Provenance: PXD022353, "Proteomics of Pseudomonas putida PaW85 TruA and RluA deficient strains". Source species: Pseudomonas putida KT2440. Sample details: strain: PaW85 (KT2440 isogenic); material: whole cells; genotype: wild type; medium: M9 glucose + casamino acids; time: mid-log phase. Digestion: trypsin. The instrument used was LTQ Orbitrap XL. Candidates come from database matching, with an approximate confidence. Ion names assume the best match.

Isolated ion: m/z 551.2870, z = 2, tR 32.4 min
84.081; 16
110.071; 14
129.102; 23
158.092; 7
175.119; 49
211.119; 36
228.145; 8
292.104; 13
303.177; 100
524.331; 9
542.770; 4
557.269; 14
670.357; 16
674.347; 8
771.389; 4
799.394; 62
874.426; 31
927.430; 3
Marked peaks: 158.092 y(1)-NH3 | 175.119 y(1) | 211.119 b(2)-NH3 | 228.145 b(2) | 303.177 y(2) | 542.770 prec-NH3(2+) | 557.269 b(5) | 670.357 b(6) | 674.347 y(5) | 799.394 b(7) | 874.426 y(7)
Likeliest peptide: ARAEEIEQR
ID confidence: 99%
Monoisotopic mass: 1100.5574 Da | Matched intensity: 81% | From protein: Periplasmic chaperone PpiD (PP_2304, Q88KI6) | Residues: 285-293 | Species: Pseudomonas putida | Precursor neutral mass: 1100.559 Da | Order not fixed by the main ion series: A1-R2, A3-E4